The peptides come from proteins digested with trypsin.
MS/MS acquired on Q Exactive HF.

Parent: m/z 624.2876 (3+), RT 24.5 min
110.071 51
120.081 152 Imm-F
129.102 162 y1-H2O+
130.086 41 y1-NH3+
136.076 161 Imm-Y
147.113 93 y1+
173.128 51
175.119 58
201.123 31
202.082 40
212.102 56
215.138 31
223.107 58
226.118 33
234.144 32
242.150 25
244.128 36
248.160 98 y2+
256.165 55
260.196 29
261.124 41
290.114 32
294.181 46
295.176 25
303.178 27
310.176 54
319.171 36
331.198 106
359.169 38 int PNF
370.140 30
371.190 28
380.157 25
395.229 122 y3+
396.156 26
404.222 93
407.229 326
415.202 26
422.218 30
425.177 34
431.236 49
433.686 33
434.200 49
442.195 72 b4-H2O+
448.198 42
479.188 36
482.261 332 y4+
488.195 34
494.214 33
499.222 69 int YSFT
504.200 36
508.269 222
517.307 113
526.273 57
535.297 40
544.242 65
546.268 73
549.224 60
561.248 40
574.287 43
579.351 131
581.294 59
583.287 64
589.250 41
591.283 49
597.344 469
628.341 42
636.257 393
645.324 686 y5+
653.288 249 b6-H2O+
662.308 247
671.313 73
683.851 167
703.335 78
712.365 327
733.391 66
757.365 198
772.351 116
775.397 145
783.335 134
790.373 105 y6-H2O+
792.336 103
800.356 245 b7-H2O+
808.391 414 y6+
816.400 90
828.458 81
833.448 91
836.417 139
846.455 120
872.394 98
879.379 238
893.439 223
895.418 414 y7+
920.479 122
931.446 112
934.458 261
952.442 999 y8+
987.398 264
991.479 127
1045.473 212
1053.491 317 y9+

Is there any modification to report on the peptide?
No modifications to list.

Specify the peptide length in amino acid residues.
Length: 16 residues.

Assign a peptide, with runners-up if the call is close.
ESDKPNFTGSYYSFTK, probability 0.99

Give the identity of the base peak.
The signal at m/z 952.442 is annotated y8+: the last 8 residues (GSYYSFTK), charge 1+.

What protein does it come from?
RmlD-like substrate binding domain-containing protein (PPAR00522_LOCUS10480, A0A7S0YFU6, Polytomella parva), residues 125 to 140.

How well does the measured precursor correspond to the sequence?
We calculate m/z 624.2880, so the error is -0.6 ppm.

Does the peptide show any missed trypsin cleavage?
No missed cleavages.